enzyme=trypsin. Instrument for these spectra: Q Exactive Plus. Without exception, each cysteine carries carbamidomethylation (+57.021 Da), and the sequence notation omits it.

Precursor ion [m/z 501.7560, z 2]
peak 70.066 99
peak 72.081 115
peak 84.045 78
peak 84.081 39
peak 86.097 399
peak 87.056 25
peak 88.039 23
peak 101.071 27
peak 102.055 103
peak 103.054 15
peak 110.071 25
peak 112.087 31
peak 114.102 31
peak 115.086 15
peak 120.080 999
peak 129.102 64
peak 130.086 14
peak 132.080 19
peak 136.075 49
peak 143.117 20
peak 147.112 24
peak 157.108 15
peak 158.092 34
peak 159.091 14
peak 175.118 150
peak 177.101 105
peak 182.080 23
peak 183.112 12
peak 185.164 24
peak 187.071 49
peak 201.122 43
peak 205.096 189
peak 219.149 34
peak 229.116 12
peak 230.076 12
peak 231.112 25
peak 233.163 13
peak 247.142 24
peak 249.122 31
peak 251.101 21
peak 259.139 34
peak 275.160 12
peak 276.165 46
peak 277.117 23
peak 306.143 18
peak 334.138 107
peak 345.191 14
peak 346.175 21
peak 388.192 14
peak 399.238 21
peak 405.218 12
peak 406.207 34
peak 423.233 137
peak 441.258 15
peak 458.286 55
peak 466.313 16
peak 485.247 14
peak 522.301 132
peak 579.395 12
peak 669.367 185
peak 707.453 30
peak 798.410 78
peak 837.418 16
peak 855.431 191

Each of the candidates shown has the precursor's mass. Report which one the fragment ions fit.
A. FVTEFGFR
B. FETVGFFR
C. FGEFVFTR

Option C. The counts of b and y ions that match are 3 for A, 3 for B and 9 for C.

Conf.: 99%
Assigned peaks: 175.118 is y1 | 276.165 is y2 | 423.233 is y3 | 522.301 is y4 | 669.367 is y5 | 798.410 is y6 | 855.431 is y7 | 205.096 is b2 | 334.138 is b3 | 157.108 is y1-H2O | 158.092 is y1-NH3 | 259.139 is y2-NH3 | 405.218 is y3-H2O | 406.207 is y3-NH3 | 837.418 is y7-H2O | 177.101 is a2 | 306.143 is a3 | 187.071 is internal GE | 219.149 is internal FV-CO | 231.112 is internal FT-H2O | 247.142 is internal FV | 249.122 is internal FT | 277.117 is internal EF | 72.081 is V immonium | 84.045 is E-H2O immonium | 102.055 is E immonium | 112.087 is R-NH3 immonium | 120.080 is F immonium